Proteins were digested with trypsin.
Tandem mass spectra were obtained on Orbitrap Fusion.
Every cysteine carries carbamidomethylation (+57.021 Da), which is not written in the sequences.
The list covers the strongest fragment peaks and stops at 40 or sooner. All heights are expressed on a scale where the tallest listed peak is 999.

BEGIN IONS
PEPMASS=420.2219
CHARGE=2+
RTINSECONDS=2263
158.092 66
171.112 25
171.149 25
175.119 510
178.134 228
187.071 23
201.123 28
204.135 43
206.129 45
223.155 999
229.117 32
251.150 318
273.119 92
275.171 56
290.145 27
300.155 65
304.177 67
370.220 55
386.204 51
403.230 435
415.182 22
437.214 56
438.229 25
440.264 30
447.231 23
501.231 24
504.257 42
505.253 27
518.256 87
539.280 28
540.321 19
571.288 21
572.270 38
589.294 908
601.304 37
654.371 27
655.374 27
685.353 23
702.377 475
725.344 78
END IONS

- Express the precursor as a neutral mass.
  838.429 Da; that is (m/z − 1.00728) times 2.

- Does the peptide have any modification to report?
  No, there is none to report.

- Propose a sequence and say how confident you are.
  HIADLDR (confident, 99%)

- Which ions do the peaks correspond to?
  223.155 = a2 | 589.294 = y5 | 175.119 = y1 | 702.377 = y6 | 403.230 = y3 | 251.150 = b2 | 273.119 = y2-NH3 | 518.256 = y4 | 304.177 = b3-H2O | 158.092 = y1-NH3 | 300.155 = internal IAD | 437.214 = b4 | 386.204 = y3-NH3 | 572.270 = y5-NH3 | 229.117 = internal DL | 201.123 = internal DL-CO | 290.145 = y2 | 501.231 = y4-NH3 | 187.071 = internal AD | 685.353 = y6-NH3 | 415.182 = internal ADLD | 571.288 = y5-H2O

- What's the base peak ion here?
  m/z 223.155 is assigned as a2, that is, the first 2 residues (HI), charge 1+, minus CO.

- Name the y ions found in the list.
  y1, y2, y3, y4, y5 and y6.

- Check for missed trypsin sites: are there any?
  No missed sites.

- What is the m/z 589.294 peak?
  m/z 589.294 is assigned as y5, that is, the last 5 residues (ADLDR), charge 1+.